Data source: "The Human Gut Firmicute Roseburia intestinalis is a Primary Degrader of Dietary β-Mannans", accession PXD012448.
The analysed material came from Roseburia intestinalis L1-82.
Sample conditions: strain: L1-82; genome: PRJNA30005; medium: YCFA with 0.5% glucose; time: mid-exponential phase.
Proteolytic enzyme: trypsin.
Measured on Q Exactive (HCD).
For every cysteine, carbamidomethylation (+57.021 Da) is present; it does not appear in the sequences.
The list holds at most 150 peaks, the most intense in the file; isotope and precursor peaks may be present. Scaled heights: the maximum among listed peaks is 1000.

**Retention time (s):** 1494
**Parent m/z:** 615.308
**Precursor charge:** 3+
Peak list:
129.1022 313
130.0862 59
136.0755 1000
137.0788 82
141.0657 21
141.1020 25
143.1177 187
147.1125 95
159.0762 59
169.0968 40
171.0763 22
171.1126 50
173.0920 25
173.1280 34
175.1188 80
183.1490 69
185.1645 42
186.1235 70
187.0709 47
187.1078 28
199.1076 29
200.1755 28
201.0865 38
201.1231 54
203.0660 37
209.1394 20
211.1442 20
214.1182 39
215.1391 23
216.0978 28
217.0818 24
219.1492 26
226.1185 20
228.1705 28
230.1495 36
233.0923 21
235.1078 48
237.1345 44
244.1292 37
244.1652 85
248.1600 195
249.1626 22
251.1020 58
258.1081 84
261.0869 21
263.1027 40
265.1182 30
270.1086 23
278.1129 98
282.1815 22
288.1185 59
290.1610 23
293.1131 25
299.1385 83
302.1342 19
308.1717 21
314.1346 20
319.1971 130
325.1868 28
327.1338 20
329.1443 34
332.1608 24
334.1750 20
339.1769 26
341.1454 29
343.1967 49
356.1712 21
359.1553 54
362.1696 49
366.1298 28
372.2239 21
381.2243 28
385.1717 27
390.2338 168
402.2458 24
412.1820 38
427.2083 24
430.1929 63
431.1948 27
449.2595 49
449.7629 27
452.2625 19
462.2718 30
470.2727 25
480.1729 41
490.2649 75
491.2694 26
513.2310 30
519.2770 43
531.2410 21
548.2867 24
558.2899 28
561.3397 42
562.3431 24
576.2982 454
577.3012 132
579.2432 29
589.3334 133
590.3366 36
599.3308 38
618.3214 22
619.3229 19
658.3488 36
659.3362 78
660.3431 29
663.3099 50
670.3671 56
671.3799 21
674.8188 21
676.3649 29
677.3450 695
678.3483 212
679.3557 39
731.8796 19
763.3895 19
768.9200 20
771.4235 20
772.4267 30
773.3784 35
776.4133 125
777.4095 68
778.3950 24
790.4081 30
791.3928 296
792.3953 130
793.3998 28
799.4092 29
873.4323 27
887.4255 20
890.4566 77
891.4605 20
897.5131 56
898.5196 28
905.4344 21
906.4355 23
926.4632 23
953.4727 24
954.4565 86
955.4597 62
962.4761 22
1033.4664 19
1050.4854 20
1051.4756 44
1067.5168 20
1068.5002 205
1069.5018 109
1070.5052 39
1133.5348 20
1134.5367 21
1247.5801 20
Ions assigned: y1 +K (147.1125) | y2 +T (248.1600) | y3 +A (319.1971) | y4 +A (390.2338) | y5 +E (519.2770) | y6 +G (576.2982) | y7 +T (677.3450) | y7^2 (339.1769) | y8 +V (776.4133) | y9 +N (890.4566) | b2 +KV (228.1705) | b3 +N[Deamidated] (343.1967) | b4 +F (490.2649) | b5 +V (589.3334) | b6 +S (676.3649) | b7 +D (791.3928) | b8 +Y (954.4565) | b9 +N (1068.5002) | y1-H2O (129.1022) | y1-NH3 (130.0862) | y2-H2O (230.1495) | y4-H2O (372.2239) | y4-NH3^2 (187.1078) | y6-H2O (558.2899) | y9-NH3 (873.4323) | b2-NH3 (211.1442) | b3-H2O (325.1868) | b6-H2O (658.3488) | b6-NH3 (659.3362) | b7-H2O (773.3784) | b9-H2O (1050.4854) | b9-NH3 (1051.4756) | a2 (200.1755) | a4 (462.2718) | a5 (561.3397) | a8 (926.4632) | int(TG-H2O) (141.0657) | int(TG) (159.0762) | int(AT) (173.0920) | int(VT-CO) (173.1280) | int(NV-CO) (186.1235) | int(GE) (187.0709) | int(EA) (201.0865) | int(VT) (201.1231) | int(SD) (203.0660) | int(NV) (214.1182) | int(AAT-H2O) (226.1185) | int(N[Deamidated]F-CO) (235.1078) | int(AAT) (244.1292) | int(GEA) (258.1081) | int(N[Deamidated]F) (263.1027) | int(TGE-H2O) (270.1086) | int(YN) (278.1129) | int(TGE) (288.1185) | int(VSD) (302.1342) | int(GEAA) (329.1443) | int(FVS) (334.1750) | int(TGEA) (359.1553) | int(VN[Deamidated]F) (362.1696) | int(SDY) (366.1298) | int(SDYN) (480.1729) | Y immonium (136.0755) | Y immonium 13C (137.0788) | y2 13C (249.1626) | b4 13C (491.2694) | a5 13C (562.3431) | y6 13C (577.3012) | b5 13C (590.3366) | b6-NH3 13C (660.3431) | y7 13C (678.3483) | y7 13C2 (679.3557) | y8 13C (777.4095) | b7 13C (792.3953) | b7 13C2 (793.3998) | y9 13C (891.4605) | b8 13C (955.4597) | b9 13C (1069.5018) | b9 13C2 (1070.5052)
Putative peptide: KVN[Deamidated]FVSDYNVTGEAATK
Assignment confidence: 0.99
Runners-up: n/a
PTMs: deamidation on N3
Chemical formula: C81H126N20O29
Monoisotopic mass: 1842.9000 Da
Bond coverage: 15 of 16
Measured neutral mass: 1842.902 Da
Order taken from the database: K1-V2